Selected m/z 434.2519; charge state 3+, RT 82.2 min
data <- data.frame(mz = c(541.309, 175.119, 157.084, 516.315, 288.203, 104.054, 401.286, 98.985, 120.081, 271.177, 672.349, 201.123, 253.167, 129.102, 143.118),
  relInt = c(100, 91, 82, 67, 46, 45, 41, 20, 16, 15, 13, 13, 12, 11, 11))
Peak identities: 175.119 y_1, 288.203 y_2, 401.286 y_3, 516.315 y_4, 541.309 b_5, 672.349 b_6, 271.177 y_2-NH3, 253.167 b_2-NH3, 104.054 immonium M
Leading candidate: IRGVDMLDIIR
Estimated confidence: 99%
Mass error: +0.4 ppm; Explained intensity: 74%; Bonds covered: 6 of 10; Measured neutral mass: 1299.734 Da

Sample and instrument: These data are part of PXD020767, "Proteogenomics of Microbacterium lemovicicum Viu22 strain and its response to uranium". Organism of origin: Microbacterium sp. LEw-1055. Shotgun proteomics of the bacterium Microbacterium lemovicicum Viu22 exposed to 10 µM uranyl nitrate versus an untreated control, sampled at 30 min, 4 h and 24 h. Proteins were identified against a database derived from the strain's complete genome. Experimental condition: strain: Viu22. Proteins were digested with trypsin. MS instrument: Q Exactive HF.